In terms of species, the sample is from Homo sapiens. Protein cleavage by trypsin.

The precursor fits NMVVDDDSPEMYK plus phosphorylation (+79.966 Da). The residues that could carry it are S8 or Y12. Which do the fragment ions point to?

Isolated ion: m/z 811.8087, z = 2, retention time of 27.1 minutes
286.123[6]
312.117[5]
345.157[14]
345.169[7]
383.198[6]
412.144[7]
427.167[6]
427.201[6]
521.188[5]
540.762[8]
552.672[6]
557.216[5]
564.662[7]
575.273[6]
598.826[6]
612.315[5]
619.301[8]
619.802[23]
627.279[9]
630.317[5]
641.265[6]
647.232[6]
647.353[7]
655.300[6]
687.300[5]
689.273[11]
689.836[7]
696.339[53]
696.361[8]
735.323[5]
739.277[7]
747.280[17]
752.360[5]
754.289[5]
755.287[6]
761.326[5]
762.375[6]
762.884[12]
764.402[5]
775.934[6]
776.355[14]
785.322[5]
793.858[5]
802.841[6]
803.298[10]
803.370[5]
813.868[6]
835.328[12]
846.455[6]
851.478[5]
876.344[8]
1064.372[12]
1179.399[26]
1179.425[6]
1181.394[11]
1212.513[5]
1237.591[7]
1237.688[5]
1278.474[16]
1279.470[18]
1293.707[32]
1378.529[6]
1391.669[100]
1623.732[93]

The modification lies on Y12, hence NMVVDDDSPEMY(ph)K. For y3 at 521.188, y5 at 747.280 and b8 at 876.344, Y12 gives a match and placement on S8 gives none.

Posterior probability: 99%
Ions assigned:
345.157  b3
427.201  b4-NH3
521.188  y3
689.273  y11^2+
747.280  y5
803.298  parent-NH3^2+
876.344  b8
1064.372  y8
1179.399  y9
1278.474  y10
1279.470  y10 iso1